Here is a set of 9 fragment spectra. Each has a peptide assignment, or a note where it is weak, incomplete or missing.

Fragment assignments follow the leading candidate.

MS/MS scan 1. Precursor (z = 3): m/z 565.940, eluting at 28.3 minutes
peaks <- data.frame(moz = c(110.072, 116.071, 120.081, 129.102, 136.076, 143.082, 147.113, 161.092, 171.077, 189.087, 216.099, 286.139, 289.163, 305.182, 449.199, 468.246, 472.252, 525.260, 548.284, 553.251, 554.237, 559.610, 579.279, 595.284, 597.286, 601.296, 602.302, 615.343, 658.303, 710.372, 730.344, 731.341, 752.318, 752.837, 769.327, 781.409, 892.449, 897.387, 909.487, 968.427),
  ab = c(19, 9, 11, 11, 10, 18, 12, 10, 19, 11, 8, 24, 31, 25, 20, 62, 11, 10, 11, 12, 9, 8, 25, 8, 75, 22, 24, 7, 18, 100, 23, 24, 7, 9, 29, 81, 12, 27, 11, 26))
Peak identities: y1 +K 147.11; y3 +GT 305.18; y4 +Y 468.25; y5 +E 597.29; y6 +L 710.37; y7 +A 781.41; y1-H2O 129.10; y2-NH3++ 116.07; y5-H2O 579.28; y8-NH3 892.45; b5-H2O 553.25; b5-NH3 554.24; b7-NH3 769.33; b8-NH3 897.39; b8-NH3++ 449.20; b9-NH3 968.43; precursor-H2O+++ 559.61; int. SQ 216.10; Imm-H 110.07; Imm-F 120.08; Imm-Y 136.08
Possible sequences:
1) QGTFHSQQALEYGTK picked at isotope +1 (fair)
2) QGTFHSQ(+0.98)QALEYGTK (speculative)

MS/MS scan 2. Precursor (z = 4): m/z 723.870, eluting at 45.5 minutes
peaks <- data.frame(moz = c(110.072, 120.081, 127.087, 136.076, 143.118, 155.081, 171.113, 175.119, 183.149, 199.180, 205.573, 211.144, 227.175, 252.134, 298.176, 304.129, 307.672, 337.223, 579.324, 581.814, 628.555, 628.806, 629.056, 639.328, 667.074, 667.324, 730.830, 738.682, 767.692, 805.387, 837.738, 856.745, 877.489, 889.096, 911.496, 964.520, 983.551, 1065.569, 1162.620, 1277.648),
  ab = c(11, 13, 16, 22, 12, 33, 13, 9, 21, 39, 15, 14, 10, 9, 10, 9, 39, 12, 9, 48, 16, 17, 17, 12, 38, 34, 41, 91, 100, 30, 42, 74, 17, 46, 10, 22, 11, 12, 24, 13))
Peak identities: y1 +R 175.12; y5++ 307.67; y27++++ 667.32; b2 +LI 227.18; a2 199.18
Possible sequences:
1) LIPGPLSPVARGGSNGGSNVGM(+15.99)EDGERPR (tentative)

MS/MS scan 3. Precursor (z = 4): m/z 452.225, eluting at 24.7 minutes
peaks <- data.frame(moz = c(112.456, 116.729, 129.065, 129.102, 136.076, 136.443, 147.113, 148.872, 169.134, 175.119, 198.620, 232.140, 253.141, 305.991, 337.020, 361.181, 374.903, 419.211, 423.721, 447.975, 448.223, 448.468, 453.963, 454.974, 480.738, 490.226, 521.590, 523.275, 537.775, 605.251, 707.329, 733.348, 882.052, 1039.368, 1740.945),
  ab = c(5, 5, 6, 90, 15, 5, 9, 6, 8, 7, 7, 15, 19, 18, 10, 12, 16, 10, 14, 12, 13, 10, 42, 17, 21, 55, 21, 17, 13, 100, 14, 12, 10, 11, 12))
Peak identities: y1 +R 175.12; y2 +G 232.14; y3 +E 361.18; y4 +E 490.23; y5 +D 605.25; y6 +K 733.35; y7++ +L 423.72; y13+++ 521.59; b8++ 480.74; precursor-NH3++++ 447.98; int. GYNL 448.22; Imm-Y 136.08
Possible sequences:
1) DKRPEGYNLKDEEGR (firm)
Molecular formula: C75H120N24O28

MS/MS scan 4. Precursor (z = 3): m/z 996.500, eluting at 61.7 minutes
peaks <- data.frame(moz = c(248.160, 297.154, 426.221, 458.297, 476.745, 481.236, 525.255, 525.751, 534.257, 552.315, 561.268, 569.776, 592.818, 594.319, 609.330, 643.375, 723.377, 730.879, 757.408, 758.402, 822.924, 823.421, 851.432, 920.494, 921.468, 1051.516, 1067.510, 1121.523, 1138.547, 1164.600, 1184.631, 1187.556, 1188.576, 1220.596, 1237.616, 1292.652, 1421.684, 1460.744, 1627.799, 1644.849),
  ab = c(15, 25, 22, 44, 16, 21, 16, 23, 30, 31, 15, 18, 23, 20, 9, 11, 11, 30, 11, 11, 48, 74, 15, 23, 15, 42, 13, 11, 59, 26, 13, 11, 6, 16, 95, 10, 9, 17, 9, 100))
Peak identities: y2 +TK 248.16; y4 +PI 458.30; y6 +GQ 643.38; y7 +N 757.41; y8 +Y 920.49; y9 +M 1051.52; y10 +I 1164.60; y11 +Q 1292.65; y13 +PA 1460.74; y13++ 730.88; y15 +PS 1644.85; y15++ 822.92; y15-NH3 1627.80; b5-CH4SO 481.24; b6-CH4SO 594.32; int. PAQ 297.15; y15++ M+1 823.42
Possible sequences:
1) (+42.01)-M(+15.99)GQLGLGNQTDAVPSPAQIMYNGQPITK (good)
Molecular formula: C128H207N35O43S2

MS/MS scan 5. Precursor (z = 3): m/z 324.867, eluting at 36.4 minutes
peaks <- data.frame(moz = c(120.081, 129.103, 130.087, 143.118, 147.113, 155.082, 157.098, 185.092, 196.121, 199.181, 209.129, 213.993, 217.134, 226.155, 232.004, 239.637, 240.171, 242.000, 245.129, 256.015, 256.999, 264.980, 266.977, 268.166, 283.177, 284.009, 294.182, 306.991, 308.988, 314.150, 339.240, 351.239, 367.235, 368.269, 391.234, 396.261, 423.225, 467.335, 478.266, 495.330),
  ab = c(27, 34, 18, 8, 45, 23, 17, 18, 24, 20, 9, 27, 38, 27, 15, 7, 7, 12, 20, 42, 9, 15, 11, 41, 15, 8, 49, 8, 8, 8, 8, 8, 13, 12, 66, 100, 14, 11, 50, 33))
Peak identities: y1 +K 147.11; y2 +F 294.18; y3 +P 391.23; y3++ 196.12; y4 +S 478.27; y4++ 239.64; b2 +KP 226.16; b3 +G 283.18; b4 +I 396.26; b5 +V 495.33; y1-H2O 129.10; y1-NH3 130.09; b2-NH3 209.13; a4 368.27; a5 467.34; int. PG 155.08; int. SP-CO 157.10; int. SP 185.09; int. PF-CO 217.13; int. PF 245.13; int. PGI 268.17; int. PGIV 367.24; Imm-F 120.08
Possible sequences:
1) KPGIVSPFK (firm)
Molecular formula: C47H77N11O11

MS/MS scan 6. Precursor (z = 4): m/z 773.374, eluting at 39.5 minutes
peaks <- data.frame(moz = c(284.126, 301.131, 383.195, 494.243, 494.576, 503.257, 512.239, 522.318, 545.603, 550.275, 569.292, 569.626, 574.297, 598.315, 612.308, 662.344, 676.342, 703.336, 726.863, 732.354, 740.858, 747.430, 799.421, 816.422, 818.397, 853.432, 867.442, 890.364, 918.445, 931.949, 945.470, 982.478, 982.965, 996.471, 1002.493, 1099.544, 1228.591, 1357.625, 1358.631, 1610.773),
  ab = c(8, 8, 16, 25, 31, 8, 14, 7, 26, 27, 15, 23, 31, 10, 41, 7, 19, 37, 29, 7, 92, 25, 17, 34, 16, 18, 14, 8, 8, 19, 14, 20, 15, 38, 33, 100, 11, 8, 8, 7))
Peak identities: y4 503.26; y5 +A 574.30; y6 +E 703.34; y7 +L 816.42; y8 +E 945.47; y9 +G 1002.49; y10 +P 1099.54; y10++ 550.28; y11 +E 1228.59; y12 +E 1357.63; y15 +PGV 1610.77; b11++ 612.31; b12++ +Q 676.34; b13++ +E 740.86; b13+++ 494.24; b15+++ +PG 545.60; b16++ +V 867.44; b17++ +E 931.95; b18++ +E 996.47; b13-NH3++ 732.35; int. EPG 284.13; int. EPGV 383.20; int. PGVEE 512.24; b13+++ M+1 494.58; y12 M+1 1358.63
Possible sequences:
1) RGSTRPLC(+57.02)TGHQEPGVEEPGELEAAQER (good)
Molecular formula: C126H204N42O47S

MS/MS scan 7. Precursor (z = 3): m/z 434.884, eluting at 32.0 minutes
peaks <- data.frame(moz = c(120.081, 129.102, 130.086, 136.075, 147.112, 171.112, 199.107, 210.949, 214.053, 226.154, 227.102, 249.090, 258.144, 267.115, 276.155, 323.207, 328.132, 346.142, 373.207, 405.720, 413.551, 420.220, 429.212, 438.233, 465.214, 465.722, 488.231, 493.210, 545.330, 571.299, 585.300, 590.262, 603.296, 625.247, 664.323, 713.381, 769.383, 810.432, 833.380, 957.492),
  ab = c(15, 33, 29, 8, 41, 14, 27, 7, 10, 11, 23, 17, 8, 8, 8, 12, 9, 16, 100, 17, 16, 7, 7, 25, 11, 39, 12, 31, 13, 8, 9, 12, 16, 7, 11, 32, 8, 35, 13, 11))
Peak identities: y1 +K 147.11; y2 +E 276.16; y3 +P 373.21; y4 +D 488.23; y6 +PK 713.38; y7 +P 810.43; y7++ 405.72; y8 +F 957.49; y10++ +TM(+15.99) 603.30; b2 +PT 199.11; b3 +M(+15.99) 346.14; b4 +F 493.21; b5 +P 590.26; b8++ +PKD 465.72; y1-H2O 129.10; y1-NH3 130.09; y2-H2O 258.14; y10-CH4SO++ 571.30; b3-H2O 328.13; a2 171.11; a4 465.21; precursor-CH4SO+++ 413.55; precursor-NH3+++ 429.21; int. PK 226.15; int. PE 227.10; int. TM(+15.99) 249.09; int. PPK 323.21; int. PPKD 438.23; int. PPKDPE 664.32; Imm-F 120.08
Possible sequences:
1) PTM(+15.99)FPPKDPEK (firm)
Molecular formula: C59H91N13O18S

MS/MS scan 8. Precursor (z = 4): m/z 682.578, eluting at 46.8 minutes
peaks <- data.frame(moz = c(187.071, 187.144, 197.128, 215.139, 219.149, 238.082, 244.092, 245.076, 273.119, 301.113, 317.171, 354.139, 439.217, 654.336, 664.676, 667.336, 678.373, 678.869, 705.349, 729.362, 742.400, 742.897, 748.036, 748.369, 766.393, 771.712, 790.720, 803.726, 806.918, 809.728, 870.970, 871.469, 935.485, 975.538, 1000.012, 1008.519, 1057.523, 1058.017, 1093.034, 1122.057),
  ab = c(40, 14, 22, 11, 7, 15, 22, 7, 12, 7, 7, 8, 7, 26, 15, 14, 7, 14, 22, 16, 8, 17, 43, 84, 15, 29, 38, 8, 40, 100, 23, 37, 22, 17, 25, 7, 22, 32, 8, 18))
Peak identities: y8 975.54; y11++ +SHR 678.37; y12++ +Q 742.40; y13++ +E 806.92; y14++ +K 870.97; y15++ +E 935.49; y16++ +E 1000.01; y17++ +D 1057.52; y17+++ 705.35; y18++ +A 1093.03; y19+++ +G 748.04; y20+++ +A 771.71; y21+++ +G 790.72; y22+++ +G 809.73; b4 301.11; a4 273.12; int. GE 187.07; int. GGE 244.09; int. DE 245.08; y19+++ M+1 748.37; y14++ M+1 871.47; y17++ M+1 1058.02
Possible sequences:
1) GGGEGGAGADEEKEQSHRPFLMLQAR (firm)
Molecular formula: C113H179N37O40S

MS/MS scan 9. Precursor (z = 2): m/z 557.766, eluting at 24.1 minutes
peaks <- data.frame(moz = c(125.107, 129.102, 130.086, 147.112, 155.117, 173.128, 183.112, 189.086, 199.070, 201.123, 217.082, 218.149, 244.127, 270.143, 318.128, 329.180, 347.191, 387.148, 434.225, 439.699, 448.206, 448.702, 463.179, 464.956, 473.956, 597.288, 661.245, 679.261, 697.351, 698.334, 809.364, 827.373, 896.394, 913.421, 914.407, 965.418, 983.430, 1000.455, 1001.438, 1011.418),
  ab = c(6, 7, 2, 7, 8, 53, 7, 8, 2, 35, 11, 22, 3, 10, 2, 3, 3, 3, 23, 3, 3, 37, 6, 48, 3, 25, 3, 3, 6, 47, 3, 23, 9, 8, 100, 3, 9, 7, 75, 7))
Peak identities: y1 +K 147.11; y2 +A 218.15; y3 +Q(+0.98) 347.19; y4 +S 434.23; y5 +Y 597.29; y6 +T 698.33; y7 +E 827.37; y8 +S 914.41; y9 +S 1001.44; b2 +LS 201.12; y1-H2O 129.10; y1-NH3 130.09; y3-H2O 329.18; y7-H2O 809.36; y8-H2O 896.39; y8-H2O++ 448.70; y9-H2O 983.43; b2-H2O 183.11; b3-H2O 270.14; a2 173.13; int. SE-CO 189.09; int. SE-H2O 199.07; int. SE 217.08; int. SET 318.13
Possible sequences:
1) LSSETYSQ(+0.98)AK (firm)
Molecular formula: C47H75N11O20

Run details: Source species: Homo sapiens. Proteins were proteolysed with trypsin. Peptides were fragmented with HCD.